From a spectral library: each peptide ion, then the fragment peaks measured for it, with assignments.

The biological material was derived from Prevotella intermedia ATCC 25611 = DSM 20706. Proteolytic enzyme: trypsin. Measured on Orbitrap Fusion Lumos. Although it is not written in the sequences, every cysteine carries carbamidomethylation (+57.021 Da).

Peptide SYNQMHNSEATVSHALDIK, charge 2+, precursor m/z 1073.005
(110.07,37) <Imm-H>
(178.25,19)
(243.11,31) <int NQ>
(251.10,18) <b(2)>
(260.20,28) <y(2)>
(365.14,20) <b(3)>
(375.22,25) <y(3)>
(382.17,21)
(488.31,26) <y(4)>
(493.20,31) <b(4)>
(524.25,19)
(559.35,29) <y(5)>
(624.24,22) <b(5)>
(696.40,21) <y(6)>
(733.31,15) <a(6)>
(761.30,38) <b(6)>
(761.38,15) <y(14)^2>
(783.44,50) <y(7)>
(829.35,31) <b(15)^2>
(875.35,16) <b(7)>
(934.90,26) <b(17)-NH3^2>
(943.41,100) <b(17)^2>
(1035.48,15)
(1042.58,17)
(1054.58,43) <y(10)>
(1064.00,21) <precursor-H2O^2>
(1091.42,18) <b(9)>
(1125.52,16)
(1162.46,17) <b(10)>
(1183.64,17) <y(11)>
(1262.57,23)
(1263.52,14) <b(11)>
(1270.66,29) <y(12)>
(1344.58,15)
(1345.56,16)
(1362.58,19) <b(12)>
(1384.71,39) <y(13)>
(1431.58,26) <b(13)-H2O>
(1449.61,16) <b(13)>
(1521.77,36) <y(14)>
How sure: 99%

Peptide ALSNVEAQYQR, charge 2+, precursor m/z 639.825
(129.10,38)
(157.13,42) <a(2)>
(175.12,13) <y(1)>
(183.15,5)
(185.13,28) <b(2)>
(187.14,5)
(202.08,23) <int SN>
(228.17,5)
(272.16,6) <b(3)>
(276.17,10)
(301.15,10) <int SNV>
(303.18,6) <y(2)>
(368.19,6) <b(4)-H2O>
(369.18,5) <b(4)-NH3>
(386.20,5) <b(4)>
(440.25,5)
(466.24,14) <y(3)>
(485.27,5) <b(5)>
(589.33,7)
(594.30,18) <y(4)>
(606.85,17)
(630.83,5)
(665.34,46) <y(5)>
(672.37,10)
(736.37,7)
(776.37,7) <y(6)-H2O>
(777.36,5)
(785.45,7)
(794.38,100) <y(6)>
(849.45,6)
(856.49,9)
(893.45,29) <y(7)>
(920.49,8)
(985.53,21)
(1007.49,21) <y(8)>
(1049.53,20)
(1077.50,8) <y(9)-NH3>
(1084.60,8)
(1094.52,52) <y(9)>
(1148.60,8)
How sure: 99%